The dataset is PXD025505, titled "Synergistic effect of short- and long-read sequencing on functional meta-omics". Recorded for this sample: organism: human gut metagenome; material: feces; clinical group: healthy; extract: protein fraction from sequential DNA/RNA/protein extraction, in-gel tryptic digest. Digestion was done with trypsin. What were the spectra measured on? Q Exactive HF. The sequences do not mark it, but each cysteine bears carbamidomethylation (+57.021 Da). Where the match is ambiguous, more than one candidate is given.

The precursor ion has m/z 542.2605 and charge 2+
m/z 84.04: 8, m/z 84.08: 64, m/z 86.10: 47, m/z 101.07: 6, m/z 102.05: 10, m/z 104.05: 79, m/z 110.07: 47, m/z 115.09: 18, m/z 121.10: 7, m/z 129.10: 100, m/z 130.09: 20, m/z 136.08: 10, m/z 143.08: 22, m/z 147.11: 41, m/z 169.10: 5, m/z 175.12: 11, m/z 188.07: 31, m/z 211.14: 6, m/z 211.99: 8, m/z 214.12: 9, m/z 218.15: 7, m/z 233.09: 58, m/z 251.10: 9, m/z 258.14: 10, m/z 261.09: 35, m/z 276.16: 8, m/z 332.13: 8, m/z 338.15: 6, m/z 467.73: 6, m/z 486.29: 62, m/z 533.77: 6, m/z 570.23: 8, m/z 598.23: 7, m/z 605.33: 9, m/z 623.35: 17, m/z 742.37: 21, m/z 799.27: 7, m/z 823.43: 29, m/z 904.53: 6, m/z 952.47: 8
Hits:
- MEAEHPIEK - high
Formula: C46H74N12O16S | Calculated monoisotopic mass: 1082.5066 Da | Precursor error: -0.2 ppm | Explained intensity: 79% | Observed mass: 1082.506 Da
Peaks accounted for:
- imm E-H2O, 84.04
- imm K-NH3, 84.08
- imm L/I, 86.10
- imm E, 102.05
- imm M, 104.05
- imm H, 110.07
- y1-H2O, 129.10
- y1-NH3, 130.09
- y1, 147.11
- int. PI, 211.14
- a2, 233.09
- y2-H2O, 258.14
- b2, 261.09
- y2, 276.16
- b3, 332.13
- int. AEH, 338.15
- y8-H2O 2+, 467.73
- y4, 486.29
- a5, 570.23
- b5, 598.23
- y5-H2O, 605.33
- y5, 623.35
- y7, 823.43
- y8, 952.47